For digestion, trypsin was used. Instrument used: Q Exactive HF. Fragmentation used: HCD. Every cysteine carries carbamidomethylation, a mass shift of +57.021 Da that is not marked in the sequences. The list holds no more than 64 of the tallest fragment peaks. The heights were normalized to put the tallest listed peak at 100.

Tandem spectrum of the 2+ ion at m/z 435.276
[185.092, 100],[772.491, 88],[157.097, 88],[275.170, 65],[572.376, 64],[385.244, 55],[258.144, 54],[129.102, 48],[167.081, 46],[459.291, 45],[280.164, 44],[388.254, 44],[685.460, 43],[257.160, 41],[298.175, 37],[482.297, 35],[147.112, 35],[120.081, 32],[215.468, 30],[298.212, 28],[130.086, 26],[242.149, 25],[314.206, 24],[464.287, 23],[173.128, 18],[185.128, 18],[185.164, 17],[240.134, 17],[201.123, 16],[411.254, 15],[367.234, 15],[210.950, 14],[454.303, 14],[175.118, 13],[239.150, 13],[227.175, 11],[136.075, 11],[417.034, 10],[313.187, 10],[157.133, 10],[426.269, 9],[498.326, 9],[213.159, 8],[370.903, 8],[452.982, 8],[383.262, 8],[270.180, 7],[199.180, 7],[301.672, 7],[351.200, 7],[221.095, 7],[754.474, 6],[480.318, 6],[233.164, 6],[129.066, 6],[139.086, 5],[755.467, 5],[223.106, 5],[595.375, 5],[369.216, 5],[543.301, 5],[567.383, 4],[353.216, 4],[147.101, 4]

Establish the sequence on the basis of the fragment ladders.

Precursor m/z 435.276, charge 2+, neutral mass 868.537 Da.

y ions read from the C-terminal end; the starting point is water plus a proton (19.018):
y1 147.112: +128.094 = K
y2 275.170: +128.058 = Q
y3 388.254: +113.084 = L/I
y4 459.291: +71.037 = A
y5 572.376: +113.085 = L/I
y6 685.460: +113.084 = L/I
y7 772.491: +87.031 = S
Remaining mass between the last y ion and MH+: 97.05 = P

The b series goes from the N-terminus, and its starting value is a proton (1.007):
b2 185.092: +184.085 = maybe P + S; order not shown
b3 298.175: +113.083 = L/I
b5 482.297: +184.122 = maybe A + L/I; order not shown
b6 595.375: +113.078 = L/I
Beyond the last b ion, up to the whole peptide (MH+, less water): 256.16 = maybe K + Q; order not shown

matched_peptide = PSILAIQK; calculated_mass = 868.538 Da. Telling L from I takes more than these masses.

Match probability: 0.99
Ions assigned: 147.112 is y1, 275.170 is y2, 388.254 is y3, 459.291 is y4, 572.376 is y5, 685.460 is y6, 772.491 is y7, 185.092 is b2, 298.175 is b3, 482.297 is b5, 595.375 is b6, 129.102 is y1-18, 130.086 is y1-17, 257.160 is y2-18, 258.144 is y2-17, 754.474 is y7-18, 755.467 is y7-17, 167.081 is b2-18, 280.164 is b3-18, 464.287 is b5-18, 157.097 is a2, 270.180 is a3, 454.303 is a5, 567.383 is a6, 426.269 is p-18(2+), 157.133 is LA-28 internal, 173.128 is SI-28 internal, 185.128 is LA internal, 199.180 is IL-28 internal, 201.123 is SI internal, 227.175 is IL internal, 242.149 is IQ internal, 298.212 is ILA internal, 313.187 is AIQ internal, 314.206 is SIL internal, 385.244 is SILA internal